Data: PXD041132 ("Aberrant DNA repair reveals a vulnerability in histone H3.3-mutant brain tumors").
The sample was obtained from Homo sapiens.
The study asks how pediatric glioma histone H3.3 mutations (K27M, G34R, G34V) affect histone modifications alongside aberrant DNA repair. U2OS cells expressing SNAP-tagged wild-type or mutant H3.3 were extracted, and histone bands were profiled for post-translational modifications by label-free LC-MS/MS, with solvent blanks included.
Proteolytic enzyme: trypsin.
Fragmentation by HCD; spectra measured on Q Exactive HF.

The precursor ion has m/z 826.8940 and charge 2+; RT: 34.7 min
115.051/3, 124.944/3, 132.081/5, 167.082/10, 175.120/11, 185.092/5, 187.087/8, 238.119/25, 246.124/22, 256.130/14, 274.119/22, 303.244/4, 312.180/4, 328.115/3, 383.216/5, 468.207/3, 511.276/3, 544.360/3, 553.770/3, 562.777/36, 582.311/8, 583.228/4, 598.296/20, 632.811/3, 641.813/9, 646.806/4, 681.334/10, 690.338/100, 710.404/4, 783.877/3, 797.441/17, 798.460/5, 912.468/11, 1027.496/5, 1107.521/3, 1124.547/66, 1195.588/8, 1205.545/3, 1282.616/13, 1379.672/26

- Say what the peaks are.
  y(1) = 175.120 | y(2) = 312.180 | y(3) = 383.216 | y(4) = 511.276 | y(5) = 582.311 | y(6) = 710.404 | y(7) = 797.441 | y(8) = 912.468 | y(9) = 1027.496 | y(10) = 1124.547 | y(10)²⁺ = 562.777 | y(11) = 1195.588 | y(11)²⁺ = 598.296 | y(12) = 1282.616 | y(12)²⁺ = 641.813 | y(13) = 1379.672 | y(13)²⁺ = 690.338 | b(2) = 274.119 | y(10)-NH3 = 1107.521 | y(10)-H2O²⁺ = 553.770 | y(12)-H2O²⁺ = 632.811 | y(13)-H2O²⁺ = 681.334 | a(2) = 246.124 | internal PS-H2O = 167.082 | internal PS = 185.092 | internal PSA-H2O = 238.119 | internal PSA = 256.130 | internal PDD = 328.115 | internal PSAPD = 468.207

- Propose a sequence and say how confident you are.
  * SWPSAPDDSKAQAHR, 0.99

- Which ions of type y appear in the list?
  y1, y2, y3, y4, y5, y6, y7, y8, y9, y10, y11, y12 and y13.

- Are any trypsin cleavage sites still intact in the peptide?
  1, after K10.

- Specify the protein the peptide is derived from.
  PDZ and LIM domain protein 4 (PDLIM4, P50479), residues 87 to 101.